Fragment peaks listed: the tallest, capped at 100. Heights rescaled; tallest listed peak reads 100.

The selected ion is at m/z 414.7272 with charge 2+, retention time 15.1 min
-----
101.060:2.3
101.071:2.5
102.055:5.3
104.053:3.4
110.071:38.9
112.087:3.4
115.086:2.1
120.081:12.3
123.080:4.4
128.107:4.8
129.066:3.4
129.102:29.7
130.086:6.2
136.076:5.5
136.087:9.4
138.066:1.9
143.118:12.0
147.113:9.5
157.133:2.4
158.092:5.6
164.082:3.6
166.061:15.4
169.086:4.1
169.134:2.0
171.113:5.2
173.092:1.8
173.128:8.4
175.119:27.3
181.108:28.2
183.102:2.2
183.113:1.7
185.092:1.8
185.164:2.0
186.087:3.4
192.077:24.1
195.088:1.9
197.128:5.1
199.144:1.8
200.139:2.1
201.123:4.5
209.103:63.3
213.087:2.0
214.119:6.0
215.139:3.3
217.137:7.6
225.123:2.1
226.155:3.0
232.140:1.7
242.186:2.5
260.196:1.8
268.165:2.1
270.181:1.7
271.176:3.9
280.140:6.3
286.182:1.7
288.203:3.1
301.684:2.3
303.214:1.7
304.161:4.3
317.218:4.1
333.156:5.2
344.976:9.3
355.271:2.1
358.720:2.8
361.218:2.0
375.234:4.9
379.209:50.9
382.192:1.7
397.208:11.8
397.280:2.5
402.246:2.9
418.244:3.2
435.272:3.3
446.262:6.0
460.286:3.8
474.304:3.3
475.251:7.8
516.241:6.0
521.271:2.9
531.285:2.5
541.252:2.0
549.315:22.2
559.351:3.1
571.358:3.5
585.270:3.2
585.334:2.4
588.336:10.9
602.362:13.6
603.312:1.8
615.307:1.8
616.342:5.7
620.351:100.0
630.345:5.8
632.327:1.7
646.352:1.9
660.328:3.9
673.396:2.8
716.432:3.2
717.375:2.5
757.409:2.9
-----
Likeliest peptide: AHANFLR, probability 99%
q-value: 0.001 | Peptide ends: one end was not made by the enzyme
Ions assigned:
110.071 imm H
112.087 imm R-17
120.081 imm F
158.092 y1-17
175.119 y1
181.108 a2
186.087 AN internal
209.103 b2
271.176 y2-17
280.140 b3
288.203 y2
333.156 ANF internal
379.209 y6^2+
418.244 y3-17
435.272 y3
541.252 b5
549.315 y4
620.351 y5
757.409 y6

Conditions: Protease for the digest: trypsin. Precursors were fragmented using HCD; instrument: Orbitrap Exploris 480.